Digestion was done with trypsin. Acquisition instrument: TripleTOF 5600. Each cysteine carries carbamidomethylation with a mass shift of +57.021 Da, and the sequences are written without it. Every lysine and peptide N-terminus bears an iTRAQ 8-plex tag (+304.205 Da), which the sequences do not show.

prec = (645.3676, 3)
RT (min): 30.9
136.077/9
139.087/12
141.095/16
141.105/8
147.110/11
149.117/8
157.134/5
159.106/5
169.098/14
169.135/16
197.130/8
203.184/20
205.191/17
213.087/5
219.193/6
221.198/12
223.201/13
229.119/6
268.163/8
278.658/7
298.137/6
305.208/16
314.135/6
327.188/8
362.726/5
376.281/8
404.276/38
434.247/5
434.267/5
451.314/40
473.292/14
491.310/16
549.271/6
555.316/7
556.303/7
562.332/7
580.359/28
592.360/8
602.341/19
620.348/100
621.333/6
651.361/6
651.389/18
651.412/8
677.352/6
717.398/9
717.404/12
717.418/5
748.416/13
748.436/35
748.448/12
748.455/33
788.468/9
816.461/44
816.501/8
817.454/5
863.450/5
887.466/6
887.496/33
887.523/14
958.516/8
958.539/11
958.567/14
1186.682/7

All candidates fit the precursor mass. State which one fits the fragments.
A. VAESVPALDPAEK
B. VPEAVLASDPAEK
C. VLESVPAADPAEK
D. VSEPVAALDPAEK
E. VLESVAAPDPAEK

Option D, VSEPVAALDPAEK. b and y ions with a match: 8 for A, 7 for B, 6 for C, 12 for D and 6 for E.

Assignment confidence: 0.99
Annotated peaks: 451.314 y1; 580.359 y2; 651.389 y3; 748.448 y4; 404.276 b1; 491.310 b2; 620.348 b3; 717.404 b4; 816.461 b5; 887.523 b6; 958.539 b7; 1186.682 b9; 473.292 b2-H2O; 602.341 b3-H2O; 376.281 a1; 592.360 a3; 169.098 int. PA; 213.087 int. DP; 229.119 int. LD; 268.163 int. PVA; 298.137 int. PAE; 314.135 int. SEP; 305.208 intact tag